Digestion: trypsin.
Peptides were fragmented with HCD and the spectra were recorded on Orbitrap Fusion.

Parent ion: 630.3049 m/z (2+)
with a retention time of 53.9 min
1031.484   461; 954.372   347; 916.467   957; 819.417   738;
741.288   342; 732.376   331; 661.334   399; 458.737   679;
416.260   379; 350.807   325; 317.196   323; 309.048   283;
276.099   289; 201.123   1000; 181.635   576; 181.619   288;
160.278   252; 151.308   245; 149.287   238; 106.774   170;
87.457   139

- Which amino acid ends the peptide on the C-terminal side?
  R, arginine.

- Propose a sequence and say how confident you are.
  - DIDPSANMVAAR: 99%

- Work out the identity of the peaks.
  - 317.196: y3 +AAR
- 416.260: y4 +V
- 661.334: y6 +NM
- 732.376: y7 +A
- 819.417: y8 +S
- 916.467: y9 +P
- 458.737: y9(2+)
- 1031.484: y10 +D
- 201.123: a2

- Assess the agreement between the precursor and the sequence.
  Using the theoretical m/z of 630.3061, one obtains an error of -1.9 ppm.

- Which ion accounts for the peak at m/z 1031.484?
  The peak at m/z 1031.484 comes from y10, that is, the last 10 residues (DPSANMVAAR), charge 1+.

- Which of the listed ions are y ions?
  y3, y4, y6, y7, y8, y9 and y10.

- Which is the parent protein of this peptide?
  Probable nicotianamine synthase 4 (NAS4, Q9C7X5), residues 157 to 168; it is shared, with other genes numbering 3.